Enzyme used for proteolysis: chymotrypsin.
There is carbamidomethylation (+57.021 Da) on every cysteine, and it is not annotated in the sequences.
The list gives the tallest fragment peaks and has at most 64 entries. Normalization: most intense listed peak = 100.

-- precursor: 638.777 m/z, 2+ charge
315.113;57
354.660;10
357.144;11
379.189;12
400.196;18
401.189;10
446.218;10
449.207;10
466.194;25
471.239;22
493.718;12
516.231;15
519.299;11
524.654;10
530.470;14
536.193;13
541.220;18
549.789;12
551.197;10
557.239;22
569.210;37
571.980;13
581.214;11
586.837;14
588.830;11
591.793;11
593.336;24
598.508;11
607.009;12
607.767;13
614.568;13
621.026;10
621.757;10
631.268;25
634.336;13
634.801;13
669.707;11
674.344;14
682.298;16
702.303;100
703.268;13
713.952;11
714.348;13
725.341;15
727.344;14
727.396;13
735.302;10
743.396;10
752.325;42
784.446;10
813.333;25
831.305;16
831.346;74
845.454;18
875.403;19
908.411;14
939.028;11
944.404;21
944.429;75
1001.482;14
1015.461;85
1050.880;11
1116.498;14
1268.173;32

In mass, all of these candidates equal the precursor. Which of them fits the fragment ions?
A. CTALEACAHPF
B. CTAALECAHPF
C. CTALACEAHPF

CTALEACAHPF, listed as A.

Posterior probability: 0.99
Marked peaks:
y3	400.196
y4	471.239
y5	631.268
y6	702.303
y7	831.346
y8	944.429
y9	1015.461
y10	1116.498
y7-H2O	813.333
b3-H2O	315.113
b5-H2O	557.239